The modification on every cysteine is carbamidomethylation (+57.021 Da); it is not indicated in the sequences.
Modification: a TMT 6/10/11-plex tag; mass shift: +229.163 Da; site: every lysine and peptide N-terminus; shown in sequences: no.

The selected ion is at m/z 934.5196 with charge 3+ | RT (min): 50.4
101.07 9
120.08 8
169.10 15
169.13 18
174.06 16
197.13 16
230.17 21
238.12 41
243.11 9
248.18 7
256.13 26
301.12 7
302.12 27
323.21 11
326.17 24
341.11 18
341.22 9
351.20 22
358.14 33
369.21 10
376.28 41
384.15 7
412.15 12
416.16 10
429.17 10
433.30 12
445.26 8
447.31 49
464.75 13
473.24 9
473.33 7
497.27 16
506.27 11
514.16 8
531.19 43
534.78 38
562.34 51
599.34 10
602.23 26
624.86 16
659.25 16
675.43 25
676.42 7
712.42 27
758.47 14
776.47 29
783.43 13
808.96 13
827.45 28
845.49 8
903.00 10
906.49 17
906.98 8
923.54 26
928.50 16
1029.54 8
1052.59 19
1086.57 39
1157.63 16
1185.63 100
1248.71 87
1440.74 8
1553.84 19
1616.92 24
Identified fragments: 120.08 immonium F, 169.10 int PA, 169.13 int VP-CO, 197.13 int VP, 230.17 cleaved tag, 238.12 int PAS-H2O, 256.13 int PAS, 326.17 int PVE, 369.21 int PASL, 376.28 y1+, 445.26 b3+, 447.31 y2+, 473.24 int PVEF, 562.34 y3+, 599.34 b5+, 624.86 y9++, 675.43 y4+, 712.42 b6+, 758.47 y5-H2O+, 776.47 y5+, 808.96 y13++, 827.45 b7+, 923.54 y6+, 928.50 b8+, 1029.54 b9+, 1052.59 y7+, 1086.57 b10+, 1157.63 a11+, 1185.63 b11+, 1248.71 y9+, 1553.84 b15+, 1616.92 y13+
Assignment: ASGPGLN(+0.98)TTGVPASLPVEFTIDAK
Reliability: confident, 99%
Monoisotopic mass: 2800.5264 Da
Precursor mass error: +3.8 ppm
Intensity explained: 64%
Cleavages seen: 16 of 23
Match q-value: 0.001
Protein match: Filamin A (Flna, A0A8I5ZV49)

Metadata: The biological source of the sample is Rattus norvegicus. Conditions of this sample: material: adenohypophysis; multiplexed conditions: negative control and GnRH (gonadorelin) treated. Digestion protease: trypsin. MS instrument: Q Exactive HF | fragmentation: HCD.